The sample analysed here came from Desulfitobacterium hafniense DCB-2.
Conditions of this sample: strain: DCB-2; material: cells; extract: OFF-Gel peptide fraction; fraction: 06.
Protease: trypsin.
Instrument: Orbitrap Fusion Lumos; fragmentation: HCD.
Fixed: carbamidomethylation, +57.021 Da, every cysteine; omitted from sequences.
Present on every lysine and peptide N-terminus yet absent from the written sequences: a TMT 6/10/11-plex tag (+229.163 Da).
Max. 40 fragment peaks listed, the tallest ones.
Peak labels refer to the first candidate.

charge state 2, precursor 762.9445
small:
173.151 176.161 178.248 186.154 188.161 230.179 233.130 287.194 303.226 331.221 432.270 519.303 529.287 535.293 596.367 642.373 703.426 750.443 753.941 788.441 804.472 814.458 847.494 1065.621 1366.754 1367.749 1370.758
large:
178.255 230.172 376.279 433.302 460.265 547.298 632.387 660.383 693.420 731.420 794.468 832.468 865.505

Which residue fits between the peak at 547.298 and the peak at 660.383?
The gap amounts to 113.085; the matching residue is leucine or isoleucine (L/I) at residue mass 113.084.

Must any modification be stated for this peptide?
No.

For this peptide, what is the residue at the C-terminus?
Lysine (K).

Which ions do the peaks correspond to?
376.28 [y1] | 433.30 [y2] | 596.37 [y3] | 693.42 [y4] | 794.47 [y5] | 865.51 [y6] | 1065.62 [y8] | 331.22 [b1] | 460.27 [b2] | 547.30 [b3] | 660.38 [b4] | 731.42 [b5] | 832.47 [b6] | 847.49 [y6-H2O] | 529.29 [b3-H2O] | 642.37 [b4-H2O] | 814.46 [b6-H2O] | 303.23 [a1] | 432.27 [a2] | 519.30 [a3] | 632.39 [a4] | 703.43 [a5] | 804.47 [a6] | 753.94 [p-H2O++] | 230.17 [whole tag]

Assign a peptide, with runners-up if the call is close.
TESIATPYGK [0.99]